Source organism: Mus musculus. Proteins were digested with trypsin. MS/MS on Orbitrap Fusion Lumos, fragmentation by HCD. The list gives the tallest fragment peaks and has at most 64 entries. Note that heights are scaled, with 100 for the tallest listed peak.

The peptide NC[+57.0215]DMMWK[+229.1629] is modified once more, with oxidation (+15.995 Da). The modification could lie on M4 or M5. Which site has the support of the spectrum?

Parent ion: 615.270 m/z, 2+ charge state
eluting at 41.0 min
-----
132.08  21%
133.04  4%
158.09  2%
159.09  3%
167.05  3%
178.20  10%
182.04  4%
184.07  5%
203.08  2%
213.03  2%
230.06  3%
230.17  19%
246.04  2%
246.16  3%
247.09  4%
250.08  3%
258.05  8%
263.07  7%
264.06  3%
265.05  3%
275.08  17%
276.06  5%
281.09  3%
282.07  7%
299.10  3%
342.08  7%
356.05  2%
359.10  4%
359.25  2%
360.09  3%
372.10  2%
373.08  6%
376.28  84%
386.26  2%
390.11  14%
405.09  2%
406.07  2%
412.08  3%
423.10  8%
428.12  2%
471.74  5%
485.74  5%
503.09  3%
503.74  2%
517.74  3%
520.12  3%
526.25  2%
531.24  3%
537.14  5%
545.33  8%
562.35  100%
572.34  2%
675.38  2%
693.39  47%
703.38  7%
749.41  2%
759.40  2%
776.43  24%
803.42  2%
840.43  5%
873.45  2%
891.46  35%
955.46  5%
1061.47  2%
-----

Assigned site M4: NC[+57.0215]DM[+15.9949]MWK[+229.1629]. Looking at b4 at 537.14 and y3 at 693.39, the match is with M4, not with M5.

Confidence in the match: very strong
Ion assignments: y2 562.35; y1 376.28; y3 693.39; y5-CH4SO 891.46; y4-CH4SO 776.43; cleaved tag 230.17; b2 275.08; b3 390.11; b2-NH3 258.05; internal C[+57.0215]DM[+15.9949] 423.10; y2-NH3 545.33; internal DM[+15.9949] 263.07; b3-NH3 373.08; internal C[+57.0215]D 276.06; y5 955.46; b4 537.14; y4 840.43; imm C(cam) 133.04; a2 247.09; b4-NH3 520.12; imm W 159.09; y3-H2O 675.38; y1-NH3 359.25; b3-H2O 372.10